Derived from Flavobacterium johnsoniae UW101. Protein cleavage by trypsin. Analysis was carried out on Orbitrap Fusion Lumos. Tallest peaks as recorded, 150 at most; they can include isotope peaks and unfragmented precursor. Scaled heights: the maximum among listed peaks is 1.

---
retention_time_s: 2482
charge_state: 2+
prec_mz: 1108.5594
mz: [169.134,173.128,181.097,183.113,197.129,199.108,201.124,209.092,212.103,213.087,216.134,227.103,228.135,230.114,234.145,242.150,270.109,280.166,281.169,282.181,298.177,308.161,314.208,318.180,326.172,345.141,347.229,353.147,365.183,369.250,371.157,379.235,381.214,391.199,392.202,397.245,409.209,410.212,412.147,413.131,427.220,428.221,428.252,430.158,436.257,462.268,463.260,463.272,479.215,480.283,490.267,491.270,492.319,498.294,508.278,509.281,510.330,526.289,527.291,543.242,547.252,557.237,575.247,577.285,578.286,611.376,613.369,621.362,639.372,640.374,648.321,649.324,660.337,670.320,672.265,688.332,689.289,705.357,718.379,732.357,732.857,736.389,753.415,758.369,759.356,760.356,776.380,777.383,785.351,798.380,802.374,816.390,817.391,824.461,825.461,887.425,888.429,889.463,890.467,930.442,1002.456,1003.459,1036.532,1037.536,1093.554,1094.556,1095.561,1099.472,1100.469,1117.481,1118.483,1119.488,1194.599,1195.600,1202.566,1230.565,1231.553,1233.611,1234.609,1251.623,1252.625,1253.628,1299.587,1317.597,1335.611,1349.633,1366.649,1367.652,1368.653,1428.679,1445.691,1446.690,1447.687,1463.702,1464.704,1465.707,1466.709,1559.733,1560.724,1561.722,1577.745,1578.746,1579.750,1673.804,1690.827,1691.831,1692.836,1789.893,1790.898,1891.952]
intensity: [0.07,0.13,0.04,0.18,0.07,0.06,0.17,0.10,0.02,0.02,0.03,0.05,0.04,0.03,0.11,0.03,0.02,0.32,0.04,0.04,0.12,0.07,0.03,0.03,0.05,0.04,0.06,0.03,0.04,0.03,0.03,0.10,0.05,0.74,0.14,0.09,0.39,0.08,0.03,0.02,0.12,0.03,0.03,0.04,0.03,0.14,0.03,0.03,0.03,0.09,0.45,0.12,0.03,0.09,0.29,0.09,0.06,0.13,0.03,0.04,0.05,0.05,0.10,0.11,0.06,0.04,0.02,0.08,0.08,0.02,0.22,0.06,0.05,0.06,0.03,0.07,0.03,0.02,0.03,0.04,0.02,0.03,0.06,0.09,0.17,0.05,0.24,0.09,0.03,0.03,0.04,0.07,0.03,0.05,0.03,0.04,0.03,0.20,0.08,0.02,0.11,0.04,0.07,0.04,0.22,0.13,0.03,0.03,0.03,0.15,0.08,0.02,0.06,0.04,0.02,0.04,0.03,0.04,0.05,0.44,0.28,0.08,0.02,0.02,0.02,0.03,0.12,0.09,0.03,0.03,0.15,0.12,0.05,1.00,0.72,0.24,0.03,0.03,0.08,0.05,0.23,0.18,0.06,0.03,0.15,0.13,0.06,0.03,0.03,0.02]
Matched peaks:
y2 +SK: 234.145
y3 +L: 347.229
y5 +DD: 577.285
y6 +A: 648.321
y7 +Q: 776.380
y8 +I: 889.463
y9 +F: 1036.532
y10 +G: 1093.554
y11 +T: 1194.599
y12 +G: 1251.623
y13 +D: 1366.649
y14 +P: 1463.702
y14++: 732.357
y15 +N: 1577.745
y16 +L: 1690.827
y17 +V: 1789.893
b2 +EP: 227.103
b3 +V: 326.172
b4 +T: 427.220
b5 +V: 526.289
b6 +L: 639.372
b7 +N: 753.415
y2-H2O: 216.134
y7-H2O: 758.369
y7-NH3: 759.356
y12-H2O: 1233.611
y13-NH3: 1349.633
y14-H2O: 1445.691
y15-H2O: 1559.733
y15-NH3: 1560.724
y16-NH3: 1673.804
b2-H2O: 209.092
b3-H2O: 308.161
b4-H2O: 409.209
b5-H2O: 508.278
b6-H2O: 621.362
b7-NH3: 736.389
a2: 199.108
a3: 298.177
a5: 498.294
a6: 611.376
internal PV-CO: 169.134
internal VT-CO: 173.128
internal VT-H2O: 183.113
internal PV: 197.129
internal VT: 201.124
internal NP: 212.103
internal PD: 213.087
internal LN: 228.135
internal IQ: 242.150
internal PDG: 270.109
internal TVL: 314.208
internal GFI: 318.180
internal PDGT: 371.157
internal PVTV: 397.245
internal TVLN: 428.252
internal QADD: 430.158
internal PVTVL: 510.330
internal PDGTGF: 575.247
b4-H2O isotope: 410.212
b4 isotope: 428.221
b5-H2O isotope: 509.281
b5 isotope: 527.291
y5 isotope: 578.286
b6 isotope: 640.374
y6 isotope: 649.324
y14++ isotope: 732.857
y7-NH3 isotope: 760.356
y7 isotope: 777.383
y8 isotope: 890.467
y9 isotope: 1037.536
y10 isotope: 1094.556
y10 2nd isotope: 1095.561
y11 isotope: 1195.600
y12-H2O isotope: 1234.609
y12 isotope: 1252.625
y12 2nd isotope: 1253.628
y13 isotope: 1367.652
y13 2nd isotope: 1368.653
y14-H2O isotope: 1446.690
y14-H2O 2nd isotope: 1447.687
y14 isotope: 1464.704
y14 2nd isotope: 1465.707
y14 3rd isotope: 1466.709
y15-NH3 isotope: 1561.722
y15 isotope: 1578.746
y15 2nd isotope: 1579.750
y16 isotope: 1691.831
y16 2nd isotope: 1692.836
y17 isotope: 1790.898
Candidates: {"EPVTVLNPDGTGFIQADDLSK": 0.99}
Elemental formula: C97H154N24O35; Theoretical neutral mass: 2215.1008 Da; Precursor mass error: +1.5 ppm; Share of listed intensity explained: 70%; Bond coverage: 17 of 20; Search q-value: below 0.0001; Source protein: Uncharacterized protein (Fjoh_4727, A5FAN7); Protein positions: 55-75; Organism: Flavobacterium johnsoniae; Neutral mass: 2215.104 Da